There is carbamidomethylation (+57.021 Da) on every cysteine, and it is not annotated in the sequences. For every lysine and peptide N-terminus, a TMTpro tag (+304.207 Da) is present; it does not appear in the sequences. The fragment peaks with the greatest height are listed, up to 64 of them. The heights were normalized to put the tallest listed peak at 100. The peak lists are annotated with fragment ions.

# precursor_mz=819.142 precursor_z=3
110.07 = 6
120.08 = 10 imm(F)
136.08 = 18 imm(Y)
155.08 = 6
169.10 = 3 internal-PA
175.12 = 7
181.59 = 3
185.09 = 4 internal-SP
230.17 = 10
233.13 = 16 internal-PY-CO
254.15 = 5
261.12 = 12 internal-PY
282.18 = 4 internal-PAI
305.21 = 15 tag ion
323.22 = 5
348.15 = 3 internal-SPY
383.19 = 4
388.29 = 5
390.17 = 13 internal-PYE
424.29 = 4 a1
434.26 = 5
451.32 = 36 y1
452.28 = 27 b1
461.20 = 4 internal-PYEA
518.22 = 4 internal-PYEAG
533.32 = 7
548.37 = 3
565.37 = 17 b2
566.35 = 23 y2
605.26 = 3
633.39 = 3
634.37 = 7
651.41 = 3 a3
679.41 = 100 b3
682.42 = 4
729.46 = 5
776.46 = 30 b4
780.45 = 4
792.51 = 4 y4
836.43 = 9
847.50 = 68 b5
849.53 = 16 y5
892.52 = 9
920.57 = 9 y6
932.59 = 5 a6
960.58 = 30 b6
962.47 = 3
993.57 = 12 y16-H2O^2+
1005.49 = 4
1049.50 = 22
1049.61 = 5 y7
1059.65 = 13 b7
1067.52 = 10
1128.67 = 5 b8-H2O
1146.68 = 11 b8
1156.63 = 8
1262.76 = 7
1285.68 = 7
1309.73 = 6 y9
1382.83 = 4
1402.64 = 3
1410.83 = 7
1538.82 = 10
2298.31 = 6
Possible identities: {"FINPAIVSPYEAGILDK": "almost certain"}
Mods: only the fixed ones
Chemical formula: C103[13C]14H185N21[15N]4O31
Calculated monoisotopic mass: 2454.4019 Da
Backbone bonds with an ion: 14 of 16
Species: Mus musculus
Residues the ladder does not order: P9-Y10

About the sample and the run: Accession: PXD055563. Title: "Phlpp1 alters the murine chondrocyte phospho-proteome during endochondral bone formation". Sample origin: Mus musculus. Sample details: material: chondrocytes; extract: total protein (unenriched); fraction: 03. The proteins underwent trypsin digestion. MS/MS acquired on Orbitrap Fusion Lumos.